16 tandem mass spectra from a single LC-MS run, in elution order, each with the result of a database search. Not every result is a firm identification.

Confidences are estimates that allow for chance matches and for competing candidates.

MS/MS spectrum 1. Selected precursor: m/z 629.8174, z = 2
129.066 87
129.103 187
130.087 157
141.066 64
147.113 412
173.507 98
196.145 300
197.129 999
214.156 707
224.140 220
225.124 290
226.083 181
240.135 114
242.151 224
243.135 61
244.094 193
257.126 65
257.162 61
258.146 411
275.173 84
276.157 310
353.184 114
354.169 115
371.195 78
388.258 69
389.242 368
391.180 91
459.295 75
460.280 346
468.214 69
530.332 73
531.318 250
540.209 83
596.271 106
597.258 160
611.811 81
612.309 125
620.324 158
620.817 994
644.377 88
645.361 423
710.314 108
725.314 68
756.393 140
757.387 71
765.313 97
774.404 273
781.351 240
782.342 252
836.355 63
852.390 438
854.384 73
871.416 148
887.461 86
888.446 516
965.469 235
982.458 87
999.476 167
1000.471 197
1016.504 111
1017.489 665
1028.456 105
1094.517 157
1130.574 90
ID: QLENENAALQ(deam)K
Reliability: 0.95
Competing matches: none in contention
Protein match: Paramyosin (MEDL_24660, A0A8S3RM96)
Explained peaks:
ion	m/z
y1	147.113
y2	276.157
y3	389.242
y4	460.280
y5	531.318
y6	645.361
y7	774.404
y8	888.446
y9	1017.489
y10	1130.574
b2	242.151
b3	371.195
y1-H2O	129.103
y1-NH3	130.087
y2-H2O	258.146
y7-H2O	756.393
y8-NH3	871.416
y9-H2O	999.476
y9-NH3	1000.471
b2-H2O	224.140
b2-NH3	225.124
b3-H2O	353.184
b3-NH3	354.169
b4-NH3	468.214
b5-H2O	596.271
b5-NH3	597.258
b6-H2O	710.314
b7-H2O	781.351
b7-NH3	782.342
b8-H2O	852.390
b9-H2O	965.469
b10-H2O	1094.517
a2	214.156
prec-H2O^2	620.817
internal EN-H2O	226.083
internal LE	243.135
internal EN	244.094
internal NAA	257.126

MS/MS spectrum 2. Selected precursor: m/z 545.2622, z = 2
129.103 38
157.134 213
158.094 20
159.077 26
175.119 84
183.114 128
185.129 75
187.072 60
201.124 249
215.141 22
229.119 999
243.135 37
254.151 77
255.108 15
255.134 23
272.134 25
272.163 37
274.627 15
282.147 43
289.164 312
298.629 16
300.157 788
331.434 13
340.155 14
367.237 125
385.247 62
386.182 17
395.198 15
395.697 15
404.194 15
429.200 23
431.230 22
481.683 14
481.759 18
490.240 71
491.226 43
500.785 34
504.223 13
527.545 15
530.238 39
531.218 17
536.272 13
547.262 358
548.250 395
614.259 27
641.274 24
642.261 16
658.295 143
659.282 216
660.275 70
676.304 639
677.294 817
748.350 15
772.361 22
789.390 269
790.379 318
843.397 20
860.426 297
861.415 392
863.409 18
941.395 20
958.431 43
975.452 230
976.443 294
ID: IDALEGSN(deam)NR
Reliability: 0.95
Competing matches: none in contention
Protein match: Paramyosin (MEDL_24660, A0A8S3RM96)
Explained peaks:
ion	m/z
y1	175.119
y2	289.164
y3	404.194
y4	491.226
y5	548.250
y5^2	274.627
y6	677.294
y7	790.379
y7^2	395.697
y8	861.415
y9	976.443
b2	229.119
b3	300.157
y1-NH3	158.094
y2-NH3	272.134
y3-H2O	386.182
y5-H2O	530.238
y5-NH3	531.218
y6-H2O	659.282
y6-NH3	660.275
y7-H2O	772.361
y8-H2O	843.397
y9-H2O	958.431
b3-H2O	282.147
a2	201.124
a3	272.163
prec-H2O^2	536.272
internal AL-CO	157.134
internal DA-CO	159.077
internal AL	185.129
internal DA	187.072
internal LE-CO	215.141
internal LE	243.135
internal DALE	429.200

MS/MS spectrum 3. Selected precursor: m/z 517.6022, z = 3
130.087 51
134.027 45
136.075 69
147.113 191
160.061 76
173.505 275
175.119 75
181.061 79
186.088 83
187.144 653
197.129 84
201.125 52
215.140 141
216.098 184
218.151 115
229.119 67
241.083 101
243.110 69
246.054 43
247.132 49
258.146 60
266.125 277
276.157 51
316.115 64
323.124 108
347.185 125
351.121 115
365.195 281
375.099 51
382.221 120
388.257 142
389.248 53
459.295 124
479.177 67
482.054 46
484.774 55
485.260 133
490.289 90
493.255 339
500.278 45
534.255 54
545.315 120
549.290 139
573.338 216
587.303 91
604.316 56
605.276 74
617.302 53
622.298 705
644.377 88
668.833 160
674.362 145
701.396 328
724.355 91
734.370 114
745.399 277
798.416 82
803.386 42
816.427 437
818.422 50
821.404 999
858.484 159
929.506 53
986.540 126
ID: HQVQELDGANAGLAK
Reliability: 0.99
Competing matches: none in contention
Protein match: Paramyosin (MEDL_24660, A0A8S3RM96)
Explained peaks:
ion	m/z
y1	147.113
y2	218.151
y4	388.257
y5	459.295
y6	573.338
y7	644.377
y8	701.396
y9	816.427
y10	929.506
b2	266.125
b3	365.195
b4	493.255
b4^2	247.132
b5	622.298
y1-NH3	130.087
y2-NH3	201.125
y9-H2O	798.416
b3-H2O	347.185
b5-NH3	605.276
internal GAN	243.110

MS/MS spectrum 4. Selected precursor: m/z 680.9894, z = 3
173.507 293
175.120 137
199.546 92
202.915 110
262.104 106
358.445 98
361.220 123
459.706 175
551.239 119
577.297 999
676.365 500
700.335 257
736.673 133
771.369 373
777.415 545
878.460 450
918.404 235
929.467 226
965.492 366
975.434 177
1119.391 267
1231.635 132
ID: ADRLEDAM(ox)GTSTTVSEVSR
Reliability: 0.99
Competing matches: none in contention
Protein match: Paramyosin (MEDL_24660, A0A8S3RM96)
Explained peaks:
ion	m/z
y1	175.120
y3	361.220
y5	577.297
y6	676.365
y7	777.415
y8	878.460
y9	965.492
b6	700.335
b7	771.369
b8	918.404
b8^2	459.706
b9	975.434

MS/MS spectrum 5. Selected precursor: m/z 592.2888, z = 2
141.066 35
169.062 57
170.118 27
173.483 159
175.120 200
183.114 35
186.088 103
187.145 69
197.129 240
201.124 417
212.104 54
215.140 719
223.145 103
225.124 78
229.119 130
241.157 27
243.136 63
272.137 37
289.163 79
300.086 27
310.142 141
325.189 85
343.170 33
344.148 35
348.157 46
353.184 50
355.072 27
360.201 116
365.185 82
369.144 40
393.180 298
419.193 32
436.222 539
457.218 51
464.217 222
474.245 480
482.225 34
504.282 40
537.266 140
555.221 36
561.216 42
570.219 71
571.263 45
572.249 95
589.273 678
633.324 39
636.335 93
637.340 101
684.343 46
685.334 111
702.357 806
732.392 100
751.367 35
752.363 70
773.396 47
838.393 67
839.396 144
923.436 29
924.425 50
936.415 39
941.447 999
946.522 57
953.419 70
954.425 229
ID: ELE(-h2o)GALDNANR
Reliability: 0.90
Competing matches: none in contention
Protein match: Paramyosin (MEDL_24660, A0A8S3RM96)
Explained peaks:
ion	m/z
y1	175.120
y2	289.163
y3	360.201
y4	474.245
y5	589.273
y6	702.357
y7	773.396
y9	941.447
b2	243.136
b5	482.225
y2-NH3	272.137
y3-NH3	343.170
y4-NH3	457.218
y5-H2O	571.263
y5-NH3	572.249
y6-H2O	684.343
y6-NH3	685.334
y9-H2O	923.436
y9-NH3	924.425
b2-H2O	225.124
b4-H2O	393.180
b5-H2O	464.217
a2	215.140
internal E(-h2o)G-CO	141.066
internal E(-h2o)G	169.062
internal NA	186.088
internal LD-CO	201.124
internal LD	229.119
internal LE(-h2o)GA	353.184

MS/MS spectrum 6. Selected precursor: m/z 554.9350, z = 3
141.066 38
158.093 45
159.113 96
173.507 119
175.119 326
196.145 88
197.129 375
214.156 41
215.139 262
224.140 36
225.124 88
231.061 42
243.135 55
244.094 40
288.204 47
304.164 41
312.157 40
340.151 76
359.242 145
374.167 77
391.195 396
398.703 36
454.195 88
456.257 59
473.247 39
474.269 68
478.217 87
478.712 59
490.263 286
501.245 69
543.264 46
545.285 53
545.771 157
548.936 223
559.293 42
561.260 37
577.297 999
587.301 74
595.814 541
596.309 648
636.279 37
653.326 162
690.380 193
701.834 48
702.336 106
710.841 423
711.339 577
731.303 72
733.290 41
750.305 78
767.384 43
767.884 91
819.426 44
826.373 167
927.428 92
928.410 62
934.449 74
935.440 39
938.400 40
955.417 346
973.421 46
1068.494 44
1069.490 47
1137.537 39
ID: Q(deam)LDDTRNQ(deam)LSVSER
Reliability: 0.90
Competing matches: Q(deam)LDDTRN(deam)QLSVSER - 0.05
Protein match: Paramyosin (MEDL_24660, A0A8S3RM96)
Explained peaks, taking the likeliest candidate:
ion	m/z
y1	175.119
y2	304.164
y3	391.195
y4	490.263
y5	577.297
y6	690.380
y7	819.426
y9^2	545.285
y10^2	595.814
y11^2	653.326
y12^2	710.841
y13^2	767.384
b2	243.135
b8	973.421
y1-NH3	158.093
y3-NH3	374.167
y5-H2O	559.293
y10-NH3^2	587.301
y12-H2O^2	701.834
y12-NH3^2	702.336
b2-H2O	225.124
b3-H2O	340.151
b7-H2O	826.373
b8-H2O	955.417
b8-H2O^2	478.217
b9-H2O	1068.494
b9-NH3	1069.490
a2	215.139
prec-H2O^3	548.936
internal DD	231.061
internal NQ(deam)	244.094
internal TRNQ(deam)	501.245
y12^2 13C	711.339

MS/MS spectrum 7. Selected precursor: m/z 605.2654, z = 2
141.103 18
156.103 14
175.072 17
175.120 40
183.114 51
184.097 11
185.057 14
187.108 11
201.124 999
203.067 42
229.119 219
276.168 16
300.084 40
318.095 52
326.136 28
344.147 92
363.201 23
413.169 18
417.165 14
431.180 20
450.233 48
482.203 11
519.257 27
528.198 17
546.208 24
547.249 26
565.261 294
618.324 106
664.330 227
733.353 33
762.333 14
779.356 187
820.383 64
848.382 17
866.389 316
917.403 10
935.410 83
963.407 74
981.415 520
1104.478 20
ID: DLDSDVS(fo)SSTR
Reliability: 0.90
Competing matches: none in contention
Protein match: Paramyosin (MEDL_24660, A0A8S3RM96)
Explained peaks:
ion	m/z
y1	175.120
y2	276.168
y3	363.201
y4	450.233
y5	565.261
y6	664.330
y7	779.356
y8	866.389
y9	981.415
b2	229.119
b3	344.147
b4	431.180
b5	546.208
y5-H2O	547.249
y7-NH3	762.333
y8-H2O	848.382
y9-H2O	963.407
y9-H2O^2	482.203
b3-H2O	326.136
b4-H2O	413.169
b5-H2O	528.198
a2	201.124
internal SS	175.072
internal DS-H2O	185.057
internal DS	203.067
internal DSD-H2O	300.084
internal DSD	318.095
internal DSDV	417.165

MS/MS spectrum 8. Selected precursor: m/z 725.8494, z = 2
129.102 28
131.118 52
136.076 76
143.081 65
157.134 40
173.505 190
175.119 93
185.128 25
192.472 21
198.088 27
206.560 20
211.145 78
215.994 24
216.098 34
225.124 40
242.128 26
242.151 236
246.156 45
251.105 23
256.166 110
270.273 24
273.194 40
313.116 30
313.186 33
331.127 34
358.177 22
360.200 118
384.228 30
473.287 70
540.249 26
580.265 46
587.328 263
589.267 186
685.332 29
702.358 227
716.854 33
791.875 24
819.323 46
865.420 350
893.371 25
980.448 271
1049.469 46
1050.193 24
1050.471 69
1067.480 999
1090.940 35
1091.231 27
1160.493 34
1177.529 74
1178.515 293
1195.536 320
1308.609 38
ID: AAIQSDYDNLNAR
Reliability: 0.99
Competing matches: none in contention
Protein match: Paramyosin (MEDL_24660, A0A8S3RM96)
Explained peaks:
ion	m/z
y1	175.119
y2	246.156
y3	360.200
y4	473.287
y5	587.328
y6	702.358
y7	865.420
y8	980.448
y9	1067.480
y10	1195.536
y11	1308.609
b2	143.081
b3	256.166
b4	384.228
y6-NH3	685.332
y9-H2O	1049.469
y10-H2O	1177.529
y10-NH3	1178.515
y10-H2O^2	589.267
prec-H2O^2	716.854
internal AI-CO	157.134
internal AI	185.128
internal QS-H2O	198.088
internal QS	216.098
internal IQ	242.151
internal QSD-H2O	313.116
internal AIQ	313.186
internal QSD	331.127
Y immonium	136.076

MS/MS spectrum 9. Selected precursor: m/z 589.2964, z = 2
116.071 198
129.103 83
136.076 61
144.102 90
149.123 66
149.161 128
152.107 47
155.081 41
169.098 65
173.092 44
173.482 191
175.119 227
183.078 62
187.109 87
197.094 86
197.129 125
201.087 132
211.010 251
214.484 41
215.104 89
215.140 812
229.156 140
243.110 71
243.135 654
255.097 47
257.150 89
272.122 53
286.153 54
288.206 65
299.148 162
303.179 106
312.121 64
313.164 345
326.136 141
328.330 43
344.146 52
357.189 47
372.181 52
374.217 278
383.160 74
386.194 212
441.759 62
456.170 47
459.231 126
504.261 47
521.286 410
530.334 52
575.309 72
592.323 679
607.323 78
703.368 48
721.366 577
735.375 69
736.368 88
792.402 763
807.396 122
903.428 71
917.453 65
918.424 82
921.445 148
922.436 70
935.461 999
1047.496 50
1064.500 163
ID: LEE(me)AEAFAQR
Reliability: 0.90
Competing matches: none in contention
Protein match: Paramyosin (MEDL_24660, A0A8S3RM96)
Explained peaks:
ion	m/z
y1	175.119
y2	303.179
y3	374.217
y4	521.286
y5	592.323
y6	721.366
y7	792.402
y8	935.461
y9	1064.500
b2	243.135
b3	386.194
y2-NH3	286.153
y3-NH3	357.189
y4-NH3	504.261
y8-H2O	917.453
y8-H2O^2	459.231
a2	215.140
internal AE-CO	173.092
internal AE-H2O	183.078
internal E(me)A-CO	187.109
internal E(me)A-H2O	197.094
internal AE	201.087
internal E(me)A	215.104
internal EE(me)A-H2O	326.136
internal EE(me)A	344.146

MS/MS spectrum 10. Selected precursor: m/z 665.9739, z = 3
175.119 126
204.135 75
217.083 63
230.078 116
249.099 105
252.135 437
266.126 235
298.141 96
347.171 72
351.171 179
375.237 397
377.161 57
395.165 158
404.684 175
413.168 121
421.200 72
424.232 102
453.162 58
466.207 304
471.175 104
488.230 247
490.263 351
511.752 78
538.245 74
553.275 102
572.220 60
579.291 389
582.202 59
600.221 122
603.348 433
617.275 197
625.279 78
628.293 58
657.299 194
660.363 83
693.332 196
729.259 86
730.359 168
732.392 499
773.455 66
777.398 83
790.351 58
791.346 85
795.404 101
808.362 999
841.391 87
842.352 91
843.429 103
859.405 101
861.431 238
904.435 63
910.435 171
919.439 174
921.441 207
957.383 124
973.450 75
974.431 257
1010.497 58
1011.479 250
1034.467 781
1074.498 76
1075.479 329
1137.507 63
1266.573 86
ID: HQEALNDLTDQ(deam)LEHM(ox)GK
Reliability: 0.99
Competing matches: none in contention
Protein match: Paramyosin (MEDL_24660, A0A8S3RM96)
Explained peaks:
ion	m/z
y2	204.135
y3	351.171
y4	488.230
y5	617.275
y6	730.359
y7	859.405
y8	974.431
y9	1075.479
y9^2	538.245
b2	266.126
b3	395.165
b4	466.207
b5	579.291
b6	693.332
b6^2	347.171
b7	808.362
b7^2	404.684
b8	921.441
b9^2	511.752
b11	1266.573
y4-CH4SO	424.232
y5-CH4SO	553.275
y7-CH4SO	795.404
y7-H2O	841.391
y7-H2O^2	421.200
y8-CH4SO	910.435
y9-CH4SO	1011.479
b2-NH3	249.099
b3-H2O	377.161
b7-H2O	790.351
b11-NH3^2	625.279
internal TD	217.083
internal ND	230.078

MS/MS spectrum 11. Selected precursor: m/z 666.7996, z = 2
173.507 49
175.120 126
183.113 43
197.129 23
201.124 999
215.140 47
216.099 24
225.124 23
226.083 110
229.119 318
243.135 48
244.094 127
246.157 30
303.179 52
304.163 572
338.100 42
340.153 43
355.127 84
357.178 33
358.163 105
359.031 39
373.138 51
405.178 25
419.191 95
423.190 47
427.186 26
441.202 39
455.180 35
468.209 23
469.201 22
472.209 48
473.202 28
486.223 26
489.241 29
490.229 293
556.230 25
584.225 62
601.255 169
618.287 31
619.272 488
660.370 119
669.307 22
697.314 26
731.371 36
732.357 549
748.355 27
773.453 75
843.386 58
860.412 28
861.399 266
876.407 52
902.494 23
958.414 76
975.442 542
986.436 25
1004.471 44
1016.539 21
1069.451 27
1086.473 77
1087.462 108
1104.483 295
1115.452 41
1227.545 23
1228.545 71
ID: DLENELEADQ(deam)R
Reliability: 0.99
Competing matches: none in contention
Protein match: Paramyosin (MEDL_24660, A0A8S3RM96)
Explained peaks:
ion	m/z
y1	175.120
y2	304.163
y3	419.191
y4	490.229
y5	619.272
y6	732.357
y7	861.399
y8	975.442
y9	1104.483
b2	229.119
b3	358.163
b4	472.209
b5	601.255
b7	843.386
y4-NH3	473.202
y8-NH3	958.414
y9-H2O	1086.473
y9-NH3	1087.462
b3-H2O	340.153
b4-NH3	455.180
b5-NH3	584.225
b6-NH3	697.314
a2	201.124
internal LE-CO	215.140
internal EN-CO	216.099
internal LE-H2O	225.124
internal EN-H2O	226.083
internal LE	243.135
internal EN	244.094
internal ENE-H2O	355.127
internal LEN	357.178
internal ENE	373.138
internal LENE	486.223

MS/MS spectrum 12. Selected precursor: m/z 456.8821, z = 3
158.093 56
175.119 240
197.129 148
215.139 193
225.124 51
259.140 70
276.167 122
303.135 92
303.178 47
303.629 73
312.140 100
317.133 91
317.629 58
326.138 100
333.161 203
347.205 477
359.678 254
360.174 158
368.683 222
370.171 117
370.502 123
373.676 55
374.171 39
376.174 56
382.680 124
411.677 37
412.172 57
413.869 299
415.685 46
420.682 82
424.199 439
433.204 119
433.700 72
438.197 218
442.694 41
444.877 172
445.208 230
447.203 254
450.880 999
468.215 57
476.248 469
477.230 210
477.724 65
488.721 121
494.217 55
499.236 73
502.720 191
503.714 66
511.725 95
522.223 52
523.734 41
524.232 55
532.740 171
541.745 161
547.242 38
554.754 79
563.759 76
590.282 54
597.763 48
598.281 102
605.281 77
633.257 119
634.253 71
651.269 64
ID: no reliable match

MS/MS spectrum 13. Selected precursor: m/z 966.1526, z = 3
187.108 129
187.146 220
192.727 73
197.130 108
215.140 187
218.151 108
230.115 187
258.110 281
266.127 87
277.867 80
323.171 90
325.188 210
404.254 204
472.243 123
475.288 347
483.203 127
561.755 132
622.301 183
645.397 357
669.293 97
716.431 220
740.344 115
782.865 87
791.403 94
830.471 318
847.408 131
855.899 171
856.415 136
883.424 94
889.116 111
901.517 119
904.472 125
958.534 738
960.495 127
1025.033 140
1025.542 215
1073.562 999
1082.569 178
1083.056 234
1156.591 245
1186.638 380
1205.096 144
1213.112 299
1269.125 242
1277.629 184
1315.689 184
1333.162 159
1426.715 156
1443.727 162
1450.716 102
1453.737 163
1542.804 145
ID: LTQENFDLQHQVQELDGANAGLAK(cm)AK
Reliability: 0.75
Competing matches: none in contention
Explained peaks:
ion	m/z
y2	218.151
y3	404.254
y4	475.288
y6	645.397
y7	716.431
y8	830.471
y9	901.517
y10	958.534
y11	1073.562
y12	1186.638
y13	1315.689
y14	1443.727
y15	1542.804
y17^2	904.472
y19^2	1025.033
y20^2	1082.569
y22^2	1213.112
y23^2	1277.629
b2	215.140
b4	472.243
b14^2	855.899
y14-NH3	1426.715
y23-NH3^2	1269.125
y24-NH3^2	1333.162
b2-H2O	197.130
b3-H2O	325.188
b13-NH3^2	782.865
b14-NH3^2	847.408
a2	187.146
prec-NH3^3	960.495
internal TQ	230.115
internal QE	258.110
internal QH	266.127
y19^2 13C	1025.542

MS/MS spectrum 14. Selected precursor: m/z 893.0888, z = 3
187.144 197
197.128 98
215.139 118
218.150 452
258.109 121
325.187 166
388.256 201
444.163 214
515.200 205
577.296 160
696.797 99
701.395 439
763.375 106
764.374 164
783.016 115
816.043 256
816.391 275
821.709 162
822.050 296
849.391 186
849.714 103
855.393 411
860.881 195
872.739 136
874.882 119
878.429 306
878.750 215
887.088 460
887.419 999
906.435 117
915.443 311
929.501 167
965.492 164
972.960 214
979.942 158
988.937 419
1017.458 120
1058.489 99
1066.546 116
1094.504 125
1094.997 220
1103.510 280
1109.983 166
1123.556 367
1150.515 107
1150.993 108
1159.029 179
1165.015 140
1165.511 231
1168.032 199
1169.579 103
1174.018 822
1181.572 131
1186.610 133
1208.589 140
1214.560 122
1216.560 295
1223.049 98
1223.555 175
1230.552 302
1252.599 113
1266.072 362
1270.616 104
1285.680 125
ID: LTQENFDLQHQVQELDGANAGLAK with a calcium ion in place of two protons (+37.947 Da) (unlocalised)
Reliability: 0.90
Competing matches: none in contention
Protein match: Paramyosin (MEDL_24660, A0A8S3RM96)
Explained peaks:
ion	m/z
y2	218.150
y4	388.256
y8	701.395
y10	929.501
y12	1186.610
y13	1285.680
y18^2	972.960
y20^2	1103.510
y21^2	1168.032
y22^3	821.709
y23^3	855.393
b2	215.139
b11^2	696.797
b14^2	874.882
b16^2	988.937
b17^2	1017.458
b19^2	1109.983
b21^2	1174.018
b22^2	1230.552
b23^2	1266.072
y12-NH3	1169.579
y20-H2O^2	1094.504
y20-NH3^2	1094.997
y21-H2O^2	1159.029
y22-H2O^2	1223.049
y22-NH3^2	1223.555
b2-H2O	197.128
b3-H2O	325.187
b16-H2O^2	979.942
b21-H2O^2	1165.015
b21-NH3^2	1165.511
a2	187.144
prec-H2O^3	887.088
prec-NH3^3	887.419
internal QE	258.109
y22^3 13C	822.050

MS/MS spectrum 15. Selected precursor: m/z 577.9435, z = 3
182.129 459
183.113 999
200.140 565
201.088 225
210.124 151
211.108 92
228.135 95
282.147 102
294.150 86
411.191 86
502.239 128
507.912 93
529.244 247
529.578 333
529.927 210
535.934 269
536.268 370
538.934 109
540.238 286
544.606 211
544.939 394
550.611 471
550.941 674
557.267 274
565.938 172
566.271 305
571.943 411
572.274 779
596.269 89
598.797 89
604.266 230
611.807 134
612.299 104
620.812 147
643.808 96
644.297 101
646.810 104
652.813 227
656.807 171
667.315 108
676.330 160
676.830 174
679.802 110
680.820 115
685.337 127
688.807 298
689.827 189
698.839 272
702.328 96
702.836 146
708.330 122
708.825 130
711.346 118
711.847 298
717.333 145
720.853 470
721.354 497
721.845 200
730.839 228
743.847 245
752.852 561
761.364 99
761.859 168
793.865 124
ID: QVAELTSITDQLTM(ox)K with a calcium ion in place of two protons (+37.947 Da) (unlocalised)
Reliability: 0.30
Competing matches: none in contention
Explained peaks:
ion	m/z
y2	294.150
y10^2	596.269
y11^2	652.813
y12^2	717.333
y13^2	752.852
y13^3	502.239
b2	228.135
y11-CH4SO^2	620.812
y11-H2O^2	643.808
y11-NH3^2	644.297
y12-CH4SO^2	685.337
y12-H2O^2	708.330
y12-NH3^2	708.825
y13-CH4SO^2	720.853
y13-H2O^2	743.847
y14-NH3^2	793.865
b2-H2O	210.124
b2-NH3	211.108
b3-NH3	282.147
b4-NH3	411.191
a2	200.140
prec-H2O^3	571.943
prec-NH3^3	572.274
y13-CH4SO^2 13C	721.354

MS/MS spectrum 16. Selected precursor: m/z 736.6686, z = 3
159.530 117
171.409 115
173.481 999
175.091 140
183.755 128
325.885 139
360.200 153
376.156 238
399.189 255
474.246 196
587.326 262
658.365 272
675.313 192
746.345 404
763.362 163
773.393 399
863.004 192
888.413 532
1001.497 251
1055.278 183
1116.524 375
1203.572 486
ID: unknown

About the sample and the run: The sample derives from Mytilus edulis. Gel bands reduced with DTT, alkylated with iodoacetic acid, trypsin digested; nano-LC on Acclaim PepMap C18, 3 h 2-35% acetonitrile gradient; Orbitrap Fusion, MS1 120,000 resolution, HCD MS2 at top speed. Proteolytic enzyme: trypsin. Acquired on Orbitrap Fusion.